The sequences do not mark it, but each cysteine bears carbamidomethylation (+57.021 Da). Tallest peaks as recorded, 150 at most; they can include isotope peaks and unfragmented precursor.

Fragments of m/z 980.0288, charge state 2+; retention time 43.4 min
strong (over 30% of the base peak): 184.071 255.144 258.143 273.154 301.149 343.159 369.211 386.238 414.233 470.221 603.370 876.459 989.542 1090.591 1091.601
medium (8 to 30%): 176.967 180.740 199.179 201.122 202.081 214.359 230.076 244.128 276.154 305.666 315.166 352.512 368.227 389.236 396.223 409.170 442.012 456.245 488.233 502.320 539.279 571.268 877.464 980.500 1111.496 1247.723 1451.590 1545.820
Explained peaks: 276.154 -> y2; 389.236 -> y3; 502.320 -> y4; 603.370 -> y5; 876.459 -> y8; 989.542 -> y9; 1090.591 -> y10; 1545.820 -> y14; 202.081 -> b3; 301.149 -> b4; 414.233 -> b5; 258.143 -> y2-H2O; 184.071 -> b3-H2O; 396.223 -> b5-H2O; 273.154 -> a4; 386.238 -> a5; 201.122 -> int IS; 230.076 -> int DN; 244.128 -> int SGV; 343.159 -> int IDN; 456.245 -> int LIDN; 877.464 -> y8 13C; 1091.601 -> y10 13C
Best candidate: GSGVLIDNLTISGETLLEK
P(correct): 99%
Formula: C85H147N21O31
Precursor mass error: -7.2 ppm
Bond coverage: 10 of 18
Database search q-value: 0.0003
Protein: Dihydroxy-acid dehydratase (ilvD, A5FEX8)
Residues: 338-356
Species: Flavobacterium johnsoniae
Order not fixed by the main ion series: G1-G3, I6-L9, S12-E14, E18-K19

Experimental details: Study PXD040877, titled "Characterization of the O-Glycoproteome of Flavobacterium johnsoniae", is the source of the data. Taxon: Flavobacterium johnsoniae UW101. Recorded for this sample: strain: UW101; material: soluble fraction; extract: SDS-PAGE gel bands, trypsin digest. The proteins had been digested by trypsin. Instrument = Orbitrap Fusion Lumos.